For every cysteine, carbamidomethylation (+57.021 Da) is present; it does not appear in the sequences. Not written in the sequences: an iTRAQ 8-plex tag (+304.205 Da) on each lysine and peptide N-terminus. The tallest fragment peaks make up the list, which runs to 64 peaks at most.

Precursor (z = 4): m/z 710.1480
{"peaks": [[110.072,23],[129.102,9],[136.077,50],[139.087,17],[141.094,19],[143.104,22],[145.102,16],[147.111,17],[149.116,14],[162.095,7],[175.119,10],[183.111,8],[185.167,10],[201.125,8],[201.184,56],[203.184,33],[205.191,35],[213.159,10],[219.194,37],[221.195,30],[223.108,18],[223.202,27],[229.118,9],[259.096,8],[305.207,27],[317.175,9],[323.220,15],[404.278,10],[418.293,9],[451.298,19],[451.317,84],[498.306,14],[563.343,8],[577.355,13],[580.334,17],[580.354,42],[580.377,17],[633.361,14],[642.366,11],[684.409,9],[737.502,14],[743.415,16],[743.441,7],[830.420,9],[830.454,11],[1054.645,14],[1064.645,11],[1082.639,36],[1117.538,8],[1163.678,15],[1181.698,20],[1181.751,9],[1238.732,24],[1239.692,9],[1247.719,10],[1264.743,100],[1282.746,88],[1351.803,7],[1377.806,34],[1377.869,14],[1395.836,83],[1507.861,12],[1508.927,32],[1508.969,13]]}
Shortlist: {"KSGNSVTLLVLDGDSYEK": 0.90}
Modified residues: only the fixed ones
Elemental formula: C104[13C]21H209N30[15N]3O40
Monoisotopic mass: 2836.5950 Da
Precursor mass error: -11.3 ppm
Explained intensity: 51%
Bond coverage: 12 of 17
Source protein: PDZ domain-containing protein (PDZK1, A0ABI7ZKX1)
Residues: 152-169
Taxon: Felis catus
Fragment ions:
y1 451.317
y2 580.354
y3 743.415
y4 830.454
y7 1117.538
b1 737.502
b4++ 498.306
b5 1082.639
b6 1181.698
b7 1282.746
b8 1395.836
b9 1508.927
y2-NH3 563.343
b5-H2O 1064.645
b6-H2O 1163.678
b7-H2O 1264.743
b7-NH3++ 633.361
b8-H2O 1377.806
a5 1054.645
internal LV 213.159
internal LD 229.118
immonium Y 136.077

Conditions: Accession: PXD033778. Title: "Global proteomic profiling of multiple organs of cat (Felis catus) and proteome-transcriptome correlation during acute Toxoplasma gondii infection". The sample was obtained from Felis catus. Experimental condition: time: 7 days post-infection. Digestion of the proteins employed trypsin. These spectra were measured on TripleTOF 5600.